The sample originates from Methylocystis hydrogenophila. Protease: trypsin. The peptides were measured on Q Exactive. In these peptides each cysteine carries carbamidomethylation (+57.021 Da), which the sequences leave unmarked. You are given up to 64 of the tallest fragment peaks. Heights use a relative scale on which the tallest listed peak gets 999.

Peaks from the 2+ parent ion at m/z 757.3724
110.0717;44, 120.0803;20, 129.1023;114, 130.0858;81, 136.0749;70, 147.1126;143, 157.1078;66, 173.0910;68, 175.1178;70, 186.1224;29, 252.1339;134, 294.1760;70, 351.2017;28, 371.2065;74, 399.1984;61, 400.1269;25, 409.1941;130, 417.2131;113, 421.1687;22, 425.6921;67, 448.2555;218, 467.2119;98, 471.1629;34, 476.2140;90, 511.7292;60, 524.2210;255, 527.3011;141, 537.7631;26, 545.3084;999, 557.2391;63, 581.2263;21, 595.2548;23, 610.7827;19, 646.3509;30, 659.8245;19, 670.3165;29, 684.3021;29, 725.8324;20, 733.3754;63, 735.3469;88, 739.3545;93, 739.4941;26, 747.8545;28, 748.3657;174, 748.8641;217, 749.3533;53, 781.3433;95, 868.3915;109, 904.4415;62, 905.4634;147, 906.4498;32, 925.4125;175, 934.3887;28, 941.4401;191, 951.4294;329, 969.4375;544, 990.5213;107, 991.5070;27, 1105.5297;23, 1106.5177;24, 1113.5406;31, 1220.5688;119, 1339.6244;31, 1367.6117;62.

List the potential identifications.
RHDDASVSTPPGFK
Assignment confidence: very high, 99%

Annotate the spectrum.
110.0717 → imm. H
120.0803 → imm. F
129.1023 → y(1)-H2O
130.0858 → y(1)-NH3
147.1126 → y(1)
252.1339 → internal PPG
294.1760 → y(2)
351.2017 → y(3)
399.1984 → internal PPGF
409.1941 → b(3)
425.6921 → b(8)-H2O++
448.2555 → y(4)
476.2140 → b(9)-H2O++
524.2210 → b(4)
545.3084 → y(5)
595.2548 → b(5)
610.7827 → b(12)++
646.3509 → y(6)
670.3165 → y(13)-H2O++
733.3754 → y(7)
748.3657 → precursor-H2O++
748.8641 → precursor-NH3++
781.3433 → b(7)
868.3915 → b(8)
941.4401 → a(9)
951.4294 → b(9)-H2O
969.4375 → b(9)
990.5213 → y(10)
1220.5688 → b(12)
1339.6244 → y(13)-H2O
1367.6117 → b(13)

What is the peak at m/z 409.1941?
That's b(3) at m/z 409.1941, in other words the first 3 residues (RHD), charge 1+.